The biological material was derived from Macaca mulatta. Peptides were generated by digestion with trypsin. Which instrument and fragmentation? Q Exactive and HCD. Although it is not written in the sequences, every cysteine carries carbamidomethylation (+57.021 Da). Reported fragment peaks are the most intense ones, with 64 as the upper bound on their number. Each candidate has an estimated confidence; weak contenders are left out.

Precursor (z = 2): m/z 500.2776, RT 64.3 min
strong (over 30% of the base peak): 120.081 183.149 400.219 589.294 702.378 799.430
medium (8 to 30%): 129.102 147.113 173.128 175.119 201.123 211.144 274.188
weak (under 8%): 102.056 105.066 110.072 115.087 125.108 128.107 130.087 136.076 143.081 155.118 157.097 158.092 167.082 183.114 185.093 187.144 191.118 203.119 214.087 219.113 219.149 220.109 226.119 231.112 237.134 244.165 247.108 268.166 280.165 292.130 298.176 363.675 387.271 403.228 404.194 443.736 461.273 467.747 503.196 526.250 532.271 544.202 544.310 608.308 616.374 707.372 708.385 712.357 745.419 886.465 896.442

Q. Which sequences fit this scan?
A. LSPLGEEVR - 0.99

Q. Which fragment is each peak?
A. y7^2+ = 400.22, y5 = 589.29, int(PL-CO) = 183.15, y6 = 702.38, y7 = 799.43, a2 = 173.13, int(PL) = 211.14, b2 = 201.12, y2 = 274.19, y1 = 175.12, y8^2+ = 443.74, y3 = 403.23, E immonium = 102.06, y8 = 886.47, y4 = 532.27, int(SP) = 185.09, b3-H2O = 280.17, b3 = 298.18, int(SP-CO) = 157.10, int(PLGEE) = 526.25, b2-H2O = 183.11, int(SP-H2O) = 167.08, int(PLG) = 268.17, y1-NH3 = 158.09

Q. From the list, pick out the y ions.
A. y1, y2, y3, y4, y5, y6, y7 and y8.